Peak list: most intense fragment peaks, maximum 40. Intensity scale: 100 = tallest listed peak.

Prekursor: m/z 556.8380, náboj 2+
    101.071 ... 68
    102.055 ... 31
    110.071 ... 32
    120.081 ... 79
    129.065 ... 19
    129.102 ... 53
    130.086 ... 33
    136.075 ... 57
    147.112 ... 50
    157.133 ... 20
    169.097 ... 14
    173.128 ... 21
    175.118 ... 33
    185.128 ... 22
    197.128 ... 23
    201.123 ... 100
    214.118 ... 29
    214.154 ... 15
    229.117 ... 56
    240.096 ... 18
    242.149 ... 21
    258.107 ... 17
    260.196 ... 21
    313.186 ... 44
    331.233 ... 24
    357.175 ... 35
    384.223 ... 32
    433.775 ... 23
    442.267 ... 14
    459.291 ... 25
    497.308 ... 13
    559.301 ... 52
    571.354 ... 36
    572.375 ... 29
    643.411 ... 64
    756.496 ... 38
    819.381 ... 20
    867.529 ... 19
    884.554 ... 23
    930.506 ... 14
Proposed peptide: VEQIALQAIK 0.99
PTMs: none | Calculated mass: 1111.6601 Da | Explained intensity: 57% | Organism: Drosophila melanogaster | Cleavage: one end was not made by the enzyme | Order taken from the database: V1-E2
Marked peaks:
101.071,imm. Q
102.055,imm. E
129.102,y1-18
130.086,y1-17
147.112,y1
201.123,a2
229.117,b2
260.196,y2
313.186,internal QIA
331.233,y3
357.175,b3
384.223,internal ALQA
442.267,y4-17
459.291,y4
572.375,y5
643.411,y6
756.496,y7
867.529,y8-17
884.554,y8

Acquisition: Sample source (organism): Drosophila melanogaster. Digestion enzyme: trypsin. Acquisition details: instrument Q Exactive, fragmentation HCD.